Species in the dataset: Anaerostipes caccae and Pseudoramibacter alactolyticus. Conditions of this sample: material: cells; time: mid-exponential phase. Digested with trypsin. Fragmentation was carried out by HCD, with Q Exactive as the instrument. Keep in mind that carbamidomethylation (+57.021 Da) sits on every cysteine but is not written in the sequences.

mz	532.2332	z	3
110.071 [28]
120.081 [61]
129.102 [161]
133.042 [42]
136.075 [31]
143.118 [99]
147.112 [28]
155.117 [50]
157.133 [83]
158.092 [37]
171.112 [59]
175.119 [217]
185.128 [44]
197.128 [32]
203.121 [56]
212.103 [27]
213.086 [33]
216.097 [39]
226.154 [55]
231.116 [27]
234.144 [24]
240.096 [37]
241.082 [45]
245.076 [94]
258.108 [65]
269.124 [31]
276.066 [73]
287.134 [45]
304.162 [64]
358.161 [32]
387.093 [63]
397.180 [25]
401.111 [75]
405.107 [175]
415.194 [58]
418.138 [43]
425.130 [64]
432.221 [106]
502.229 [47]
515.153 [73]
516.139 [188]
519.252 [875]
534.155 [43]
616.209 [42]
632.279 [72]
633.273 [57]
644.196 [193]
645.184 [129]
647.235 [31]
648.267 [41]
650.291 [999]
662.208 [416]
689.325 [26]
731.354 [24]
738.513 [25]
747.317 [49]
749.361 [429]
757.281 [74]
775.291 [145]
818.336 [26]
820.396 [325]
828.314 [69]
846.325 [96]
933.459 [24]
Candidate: QECDEIAVMSQER - firm, 99%
Modified residues: only the fixed ones | Chemical formula: C62H103N19O26S2 | Theoretical neutral mass: 1593.6763 Da | Precursor error: +0.9 ppm | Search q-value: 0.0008 | Protein: Acetyl-CoA acetyltransferase (HMP0721_1667, E6MHW2) | Position in protein: 179-191 | Taxon: Pseudoramibacter alactolyticus
Assigned peaks: 175.119 y_1 | 304.162 y_2 | 432.221 y_3 | 519.252 y_4 | 650.291 y_5 | 749.361 y_6 | 820.396 y_7 | 258.108 b_2 | 418.138 b_3 | 662.208 b_5 | 775.291 b_6 | 846.325 b_7 | 158.092 y_1-NH3 | 287.134 y_2-NH3 | 415.194 y_3-NH3 | 502.229 y_4-NH3 | 632.279 y_5-H2O | 731.354 y_6-H2O | 240.096 b_2-H2O | 241.082 b_2-NH3 | 401.111 b_3-NH3 | 515.153 b_4-H2O | 516.139 b_4-NH3 | 644.196 b_5-H2O | 645.184 b_5-NH3 | 757.281 b_6-H2O | 828.314 b_7-H2O | 818.336 a_7 | 143.118 AV-CO internal | 157.133 IA-CO internal | 171.112 AV internal | 185.128 IA internal | 203.121 VM-CO internal | 216.097 SQ internal | 231.116 VM internal | 245.076 DE internal | 276.066 CD internal | 358.161 DEI internal | 387.093 ECD-H2O internal | 405.107 ECD internal | 133.042 imm(C(cam))